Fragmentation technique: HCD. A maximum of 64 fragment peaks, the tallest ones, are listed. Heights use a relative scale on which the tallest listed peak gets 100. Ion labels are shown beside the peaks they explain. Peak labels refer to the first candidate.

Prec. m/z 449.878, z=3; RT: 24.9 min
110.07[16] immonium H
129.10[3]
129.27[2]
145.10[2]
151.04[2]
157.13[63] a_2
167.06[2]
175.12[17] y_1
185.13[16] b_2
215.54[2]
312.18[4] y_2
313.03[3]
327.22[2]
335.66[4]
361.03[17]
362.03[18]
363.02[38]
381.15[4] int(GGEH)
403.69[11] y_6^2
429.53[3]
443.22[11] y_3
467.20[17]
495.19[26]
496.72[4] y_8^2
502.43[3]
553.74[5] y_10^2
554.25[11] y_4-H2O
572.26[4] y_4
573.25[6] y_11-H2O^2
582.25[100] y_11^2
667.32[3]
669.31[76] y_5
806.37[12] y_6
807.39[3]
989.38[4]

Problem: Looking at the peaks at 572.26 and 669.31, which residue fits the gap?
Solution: With a residue mass of 97.05, proline (P) matches the gap of 97.05.

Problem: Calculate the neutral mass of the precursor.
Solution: Mass (neutral) 1346.612 Da, computed as (m/z − 1.00728) × 3.

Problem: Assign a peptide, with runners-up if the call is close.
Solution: ALGGGGEHPEMHR - very strong

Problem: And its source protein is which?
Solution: Probable E3 ubiquitin-protein ligase DTX3 (DTX3, Q8N9I9), residues 107 to 119.

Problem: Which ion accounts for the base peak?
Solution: m/z 582.25 is assigned as y_11^2, that is, the last 11 residues (GGGGEHPEMHR), charge 2+.